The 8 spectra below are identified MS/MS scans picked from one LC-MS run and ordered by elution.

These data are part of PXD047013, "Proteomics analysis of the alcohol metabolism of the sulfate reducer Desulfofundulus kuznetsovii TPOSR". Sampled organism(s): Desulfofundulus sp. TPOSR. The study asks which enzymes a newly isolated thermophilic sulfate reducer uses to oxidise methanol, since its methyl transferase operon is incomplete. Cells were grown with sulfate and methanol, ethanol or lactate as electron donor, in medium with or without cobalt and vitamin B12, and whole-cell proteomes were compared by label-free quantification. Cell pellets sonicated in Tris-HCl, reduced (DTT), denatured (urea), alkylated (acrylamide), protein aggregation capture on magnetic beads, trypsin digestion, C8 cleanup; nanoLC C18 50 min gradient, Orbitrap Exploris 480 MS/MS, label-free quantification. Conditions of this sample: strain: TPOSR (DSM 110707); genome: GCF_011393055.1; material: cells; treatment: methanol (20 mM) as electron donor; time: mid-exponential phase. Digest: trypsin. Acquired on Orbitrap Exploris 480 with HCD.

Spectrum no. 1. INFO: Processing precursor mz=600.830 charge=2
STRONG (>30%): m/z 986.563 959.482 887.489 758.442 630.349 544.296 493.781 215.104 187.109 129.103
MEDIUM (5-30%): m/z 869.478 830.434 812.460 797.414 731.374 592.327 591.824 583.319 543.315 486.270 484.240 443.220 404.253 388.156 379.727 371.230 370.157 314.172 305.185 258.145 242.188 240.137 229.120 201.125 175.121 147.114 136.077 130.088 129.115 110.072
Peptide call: DVVEKPEVGTK
Confidence in the match: very high
Monoisotopic mass: 1199.6398 Da
Source protein: Uncharacterized protein (SAMN02745219_00928, A0A1M6DIP3)
Specificity: one end was not made by the enzyme
Assigned peaks:
ion	m/z
y1-H2O	129.103
y6	630.349
a2	187.109
y8	887.489
b2	215.104
y9++	493.781
y9	986.563
y7	758.442
precursor-NH3++	592.327
b3	314.172
y1	147.114
precursor-H2O++	591.824
y10++	543.315
int(VE)	229.120
y4	404.253
y8-H2O	869.478
y3	305.185
y5-H2O++	258.145
b4	443.220
y1-NH3	130.088
y7++	379.727
b7	797.414
int(EKPE)	484.240
int(VE-CO)	201.125

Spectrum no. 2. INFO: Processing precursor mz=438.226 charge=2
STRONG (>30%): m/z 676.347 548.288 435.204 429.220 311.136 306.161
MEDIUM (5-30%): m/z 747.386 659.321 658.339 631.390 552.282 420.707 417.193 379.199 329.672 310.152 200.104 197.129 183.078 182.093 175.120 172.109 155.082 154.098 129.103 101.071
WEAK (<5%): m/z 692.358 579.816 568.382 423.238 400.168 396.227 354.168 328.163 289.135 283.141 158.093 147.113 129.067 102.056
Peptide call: QAQIEMR
Confidence in the match: very high
Monoisotopic mass: 874.4331 Da
Specificity: one end was not made by the enzyme
Assigned peaks:
ion	m/z
precursor-H2O++	429.220
y3	435.204
y4	548.288
y5	676.347
y2	306.161
b3-NH3	311.136
a1	101.071
y5-NH3	659.321
b2-H2O	182.093
y6	747.386
y1	175.120
b2-NH3	183.078
b2	200.104
y5-H2O++	329.672
a2	172.109
b5-H2O	552.282
b3-H2O	310.152
y3-H2O	417.193
y5-H2O	658.339
y1-NH3	158.093
y2-NH3	289.135
b3	328.163
immonium E	102.056
b4-H2O	423.238

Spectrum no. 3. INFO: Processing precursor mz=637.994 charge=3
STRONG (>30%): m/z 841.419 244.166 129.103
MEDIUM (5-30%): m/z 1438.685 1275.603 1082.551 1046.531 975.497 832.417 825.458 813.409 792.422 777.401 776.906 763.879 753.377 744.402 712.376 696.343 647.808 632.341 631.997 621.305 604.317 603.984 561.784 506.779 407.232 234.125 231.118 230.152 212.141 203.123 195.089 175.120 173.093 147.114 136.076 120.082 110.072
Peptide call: TKEEMVRFDGTPIYPK picked at isotope +1
Confidence in the match: high
Monoisotopic mass: 1909.9608 Da
Source protein: DUF3883 domain-containing protein (GFC01_12355, A0A6N7ISX4)
Assigned peaks:
ion	m/z
y1-H2O	129.103
y2	244.166
y14++	841.419
immonium Y	136.076
b2	230.152
immonium F	120.082
precursor-NH3+++	631.997
y13++	776.906
y1	147.114
y15+++ isotope	604.317
y3	407.232
y12++	712.376
b12++	696.343
y14-H2O++	832.417
y15+++	603.984
b11++	647.808
b2-H2O	212.141

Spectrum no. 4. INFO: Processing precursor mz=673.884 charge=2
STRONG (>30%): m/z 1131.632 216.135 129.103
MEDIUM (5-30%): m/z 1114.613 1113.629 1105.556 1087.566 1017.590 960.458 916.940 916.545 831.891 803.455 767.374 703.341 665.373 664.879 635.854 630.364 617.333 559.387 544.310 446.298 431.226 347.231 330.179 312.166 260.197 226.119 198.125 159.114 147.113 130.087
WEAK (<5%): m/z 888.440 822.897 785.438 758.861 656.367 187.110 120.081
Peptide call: SKNTIEDLVSLK
Confidence in the match: very high
Monoisotopic mass: 1345.7453 Da
Source protein: Cobyric acid synthase (cobQ, A0A1M6B9Z4)
Specificity: one end was not made by the enzyme
Assigned peaks:
ion	m/z
y1-H2O	129.103
y10	1131.632
b2	216.135
y7	803.455
y9	1017.590
y8	916.545
y3	347.231
precursor-NH3++	665.373
precursor-H2O++	664.879
y1	147.113
b3	330.179
y11++	630.364
y10-NH3	1114.613
b2-H2O	198.125
y5	559.387
y10-H2O	1113.629
y2	260.197
y1-NH3	130.087
y4	446.298
b10	1087.566
b3-H2O	312.166
b4	431.226
b5	544.310
int(VS-CO)	159.114
y7-H2O	785.438
int(VS)	187.110

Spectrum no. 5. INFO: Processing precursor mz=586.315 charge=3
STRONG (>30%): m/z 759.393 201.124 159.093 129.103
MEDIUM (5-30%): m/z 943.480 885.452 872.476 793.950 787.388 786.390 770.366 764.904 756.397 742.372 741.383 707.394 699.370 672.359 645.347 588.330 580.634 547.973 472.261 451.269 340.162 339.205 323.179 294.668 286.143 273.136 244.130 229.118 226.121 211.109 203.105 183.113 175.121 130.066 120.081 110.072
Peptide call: DLDKLNWLNGHYIR
Confidence in the match: very high
Monoisotopic mass: 1755.9057 Da
Specificity: one end was not made by the enzyme
Assigned peaks:
ion	m/z
a2	201.124
y6	759.393
immonium W	159.093
y5	645.347
b6	699.370
b7	885.452
y3	451.269
precursor-NH3+++	580.634
y12++	764.904
y1	175.121
b2	229.118
immonium H	110.072
y7	872.476
y4	588.330
y11++	707.394
y6-NH3	742.372
y12-NH3++	756.397
y13+++	547.973
y5++	323.179
b2-H2O	211.109
y4++	294.668
int(DK)	244.130

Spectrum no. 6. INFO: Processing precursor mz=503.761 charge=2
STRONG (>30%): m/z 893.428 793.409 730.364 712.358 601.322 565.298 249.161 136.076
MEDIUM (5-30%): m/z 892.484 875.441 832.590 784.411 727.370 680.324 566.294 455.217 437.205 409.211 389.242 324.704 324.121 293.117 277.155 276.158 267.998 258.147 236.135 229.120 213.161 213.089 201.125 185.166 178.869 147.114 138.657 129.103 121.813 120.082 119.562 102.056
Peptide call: IYEPDLEK
Confidence in the match: very high
Monoisotopic mass: 1005.5019 Da
Specificity: one end was not made by the enzyme
Assigned peaks:
ion	m/z
y5	601.322
a2	249.161
y7	893.428
immonium Y	136.076
y6-H2O	712.358
y6	730.364
b2	277.155
int(EPDL)	455.217
y2	276.158
y1-H2O	129.103
y3	389.242
int(DL-CO)	201.125
y1	147.114
int(DL)	229.120
int(YE)	293.117
immonium E	102.056
y2-H2O	258.147
int(PD)	213.089

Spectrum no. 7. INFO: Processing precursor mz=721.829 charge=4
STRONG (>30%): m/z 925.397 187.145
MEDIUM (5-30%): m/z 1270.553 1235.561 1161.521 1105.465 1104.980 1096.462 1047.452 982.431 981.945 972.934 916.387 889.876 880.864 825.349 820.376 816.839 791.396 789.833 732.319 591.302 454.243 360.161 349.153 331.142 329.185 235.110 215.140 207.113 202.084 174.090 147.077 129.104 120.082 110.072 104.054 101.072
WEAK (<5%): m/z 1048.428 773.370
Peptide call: TINSFLDMLAEADDREQN[Deamidated]GGDHHGLQ
Confidence in the match: high
Runners-up: TINSFLDMLAEADDREQ[Deamidated]NGGDHHGLQ, very low
Monoisotopic mass: 2883.2730 Da
Source protein: HepT-like domain-containing protein (SAMN02745219_02083, A0A1M6HQP1)
Assigned peaks under the best match:
ion	m/z
a2	187.145
y17++	925.397
immonium F	120.082
y20++	1104.980
y16++	889.876
y15++	825.349
b2	215.140
y18++	981.945
int(NSF)	349.153
y19++	1047.452
y21++	1161.521
y5	591.302
immonium M	104.054
y14++	789.833
y8	820.376
y13++	732.319
y4	454.243
int(NSF-H2O)	331.142
y17-H2O++	916.387
y18-H2O++	972.934
y1	147.077
b7	791.396
immonium Q	101.072
y16-H2O++	880.864
int(NS-CO)	174.090
int(NS)	202.084
y20-NH3++	1096.462
int(SF)	235.110
immonium H	110.072
int(LDM)	360.161
b3	329.185
y15-NH3++	816.839
int(SF-CO)	207.113

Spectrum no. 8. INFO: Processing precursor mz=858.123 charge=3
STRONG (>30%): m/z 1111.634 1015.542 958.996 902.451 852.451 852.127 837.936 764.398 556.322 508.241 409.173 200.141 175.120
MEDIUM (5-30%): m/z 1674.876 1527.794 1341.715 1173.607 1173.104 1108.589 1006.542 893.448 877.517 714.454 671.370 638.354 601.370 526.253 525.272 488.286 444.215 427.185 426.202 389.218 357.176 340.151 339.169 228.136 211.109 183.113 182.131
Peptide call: QVESVLLEFGETEPHYLLVVDR
Confidence in the match: very high
Monoisotopic mass: 2571.3221 Da
Source protein: Phenylacetate-coenzyme A ligase (SAMN02745219_02953, A0A1M6KRF4)
Specificity: one end was not made by the enzyme
Assigned peaks:
ion	m/z
y9	1111.634
precursor-NH3+++	852.451
a2	200.141
y14++	837.936
y17++	1015.542
y15++	902.451
y16++	958.996
precursor-H2O+++	852.127
y9++	556.322
y13++	764.398
y1	175.120
b5-NH3	526.253
b5-H2O	525.272
b2	228.136
y20++ isotope	1173.607
y7	877.517
b4-H2O	426.202
y13	1527.794
y6	714.454
y5	601.370
y15-H2O++	893.448
y11	1341.715
b6-H2O	638.354
b4-NH3	427.185
y3	389.218
y14	1674.876
y17-H2O++	1006.542
b3-H2O	339.169
b2-NH3	211.109
b3-NH3	340.151
y11++	671.370
y4	488.286
y20++	1173.104
y19++	1108.589
b4	444.215
b3	357.176